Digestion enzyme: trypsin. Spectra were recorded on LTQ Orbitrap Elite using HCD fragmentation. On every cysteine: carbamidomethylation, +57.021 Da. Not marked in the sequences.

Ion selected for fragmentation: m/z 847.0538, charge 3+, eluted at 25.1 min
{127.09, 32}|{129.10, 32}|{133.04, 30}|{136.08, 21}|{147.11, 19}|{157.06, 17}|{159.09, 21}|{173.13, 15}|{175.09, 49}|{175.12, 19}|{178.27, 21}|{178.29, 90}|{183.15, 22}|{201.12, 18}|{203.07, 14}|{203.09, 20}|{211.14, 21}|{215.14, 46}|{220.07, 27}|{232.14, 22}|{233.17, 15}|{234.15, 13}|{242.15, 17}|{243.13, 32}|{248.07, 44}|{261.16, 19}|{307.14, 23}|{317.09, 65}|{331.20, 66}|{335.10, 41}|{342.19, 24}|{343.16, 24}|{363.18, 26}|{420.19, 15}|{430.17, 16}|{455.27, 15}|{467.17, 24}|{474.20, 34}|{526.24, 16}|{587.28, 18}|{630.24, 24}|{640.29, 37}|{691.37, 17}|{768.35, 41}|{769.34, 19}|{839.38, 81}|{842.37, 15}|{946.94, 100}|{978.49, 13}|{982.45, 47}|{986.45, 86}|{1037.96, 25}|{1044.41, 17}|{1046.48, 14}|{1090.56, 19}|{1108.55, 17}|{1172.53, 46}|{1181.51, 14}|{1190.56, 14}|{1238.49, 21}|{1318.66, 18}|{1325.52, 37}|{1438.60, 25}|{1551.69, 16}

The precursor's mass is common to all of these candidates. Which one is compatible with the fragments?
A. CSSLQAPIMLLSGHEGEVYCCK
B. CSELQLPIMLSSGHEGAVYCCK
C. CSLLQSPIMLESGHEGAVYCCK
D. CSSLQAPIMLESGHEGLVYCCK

Option A. Number of matched b and y ions: 14 for A, 5 for B, 5 for C and 11 for D.

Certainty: 0.99
Peaks accounted for:
129.10: y1-H2O+
133.04: a1+
136.08: Imm-Y
147.11: y1+
220.07: a2+
248.07: b2+
307.14: y2+
317.09: b3-H2O+
335.10: b3+
430.17: b4-H2O+
455.27: PIML internal
467.17: y3+
630.24: y4+
946.94: y16++
982.45: y17++
1037.96: y18-NH3++
1044.41: y8+
1046.48: y18++
1238.49: y10+
1325.52: y11+
1438.60: y12+
1551.69: y13+